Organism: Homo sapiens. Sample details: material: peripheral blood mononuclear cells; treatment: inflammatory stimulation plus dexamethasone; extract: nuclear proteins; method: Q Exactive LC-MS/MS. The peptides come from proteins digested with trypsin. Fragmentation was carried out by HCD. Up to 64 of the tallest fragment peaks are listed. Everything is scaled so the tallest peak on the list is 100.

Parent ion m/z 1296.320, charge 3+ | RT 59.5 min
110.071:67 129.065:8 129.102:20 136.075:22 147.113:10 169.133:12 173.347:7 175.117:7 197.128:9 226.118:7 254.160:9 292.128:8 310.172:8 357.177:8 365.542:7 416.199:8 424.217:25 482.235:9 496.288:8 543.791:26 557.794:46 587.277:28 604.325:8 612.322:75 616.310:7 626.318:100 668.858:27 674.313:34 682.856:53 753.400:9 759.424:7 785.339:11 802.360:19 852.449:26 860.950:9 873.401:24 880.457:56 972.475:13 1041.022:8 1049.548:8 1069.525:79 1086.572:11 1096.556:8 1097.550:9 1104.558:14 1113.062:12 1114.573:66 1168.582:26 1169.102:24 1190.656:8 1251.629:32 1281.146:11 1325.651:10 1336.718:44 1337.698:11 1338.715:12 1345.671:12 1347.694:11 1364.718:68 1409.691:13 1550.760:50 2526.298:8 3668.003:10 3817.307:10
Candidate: RPLEQQQPHHIPTSAPVYQQPQQQPVAQSYGGYK as its M+1 isotope
Est. probability: 0.75
Other contenders: RPLEQQQPHHIPTSAPVYQQ[+0.9840]PQQQPVAQSYGGYK, 0.15
Neutral mass: 3885.938 Da (M+1 peak)
Peak labels (top candidate):
147.113	y1
310.172	y2
424.217	y4
587.277	y5
674.313	y6
802.360	y7
873.401	y8
972.475	y9
1069.525	y10
1325.651	y12
1550.760	y14
254.160	b2
496.288	b4
880.457	b7
1114.573	b9
557.794	b9^2
1251.629	b10
626.318	b10^2
1364.718	b11
682.856	b11^2
860.950	b15^2
1104.558	b19^2
1168.582	b20^2
1281.146	b22^2
129.102	y1-18
785.339	y7-17
1096.556	b9-18
1097.550	b9-17
1347.694	b11-17
852.449	b15-17^2
1086.572	a9
1336.718	a11
169.133	internal PV-28
197.128	internal PV
226.118	internal QP
292.128	internal YQ
357.177	internal PTSA
482.235	internal QQQP
616.310	internal PVYQQ
110.071	immonium H
136.075	immonium Y